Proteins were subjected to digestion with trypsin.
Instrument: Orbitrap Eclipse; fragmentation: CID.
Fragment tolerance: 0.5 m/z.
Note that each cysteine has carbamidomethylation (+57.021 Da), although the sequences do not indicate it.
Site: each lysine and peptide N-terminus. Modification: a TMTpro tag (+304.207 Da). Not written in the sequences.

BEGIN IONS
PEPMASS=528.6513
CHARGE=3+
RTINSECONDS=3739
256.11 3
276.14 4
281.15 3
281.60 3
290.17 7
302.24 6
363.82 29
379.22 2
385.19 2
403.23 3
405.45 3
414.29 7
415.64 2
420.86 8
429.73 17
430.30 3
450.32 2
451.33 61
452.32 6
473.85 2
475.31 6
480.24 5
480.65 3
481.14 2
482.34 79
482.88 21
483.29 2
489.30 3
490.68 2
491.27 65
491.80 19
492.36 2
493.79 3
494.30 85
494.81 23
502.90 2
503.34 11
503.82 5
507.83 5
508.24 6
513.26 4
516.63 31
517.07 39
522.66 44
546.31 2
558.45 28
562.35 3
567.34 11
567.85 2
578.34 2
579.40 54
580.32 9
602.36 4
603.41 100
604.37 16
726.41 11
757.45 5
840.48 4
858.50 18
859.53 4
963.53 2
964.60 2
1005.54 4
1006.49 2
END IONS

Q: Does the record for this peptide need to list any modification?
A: The answer is no.

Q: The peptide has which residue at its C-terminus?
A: Residue: lysine (K).

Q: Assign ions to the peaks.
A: {"603.41": "b3", "494.30": "b7-H2O²⁺", "482.34": "y6-H2O²⁺", "491.27": "y6²⁺", "451.33": "y1", "579.40": "y2", "522.66": "parent-H2O³⁺", "363.82": "y3²⁺", "558.45": "b8-H2O²⁺", "858.50": "b6", "429.73": "b6²⁺", "604.37": "b3 13C", "726.41": "y3", "567.34": "b8²⁺", "503.34": "b7²⁺", "580.32": "y2 13C", "420.86": "b6-H2O²⁺", "290.17": "y2²⁺", "414.29": "y4²⁺", "475.31": "b2", "452.32": "y1 13C", "757.45": "b5", "840.48": "b6-H2O", "1005.54": "b7", "859.53": "b6 13C", "562.35": "y2-NH3", "963.53": "y6-H2O", "1006.49": "b7 13C", "964.60": "y6-H2O 13C"}

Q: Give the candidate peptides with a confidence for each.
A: GIQPGTFQK
How sure: almost certain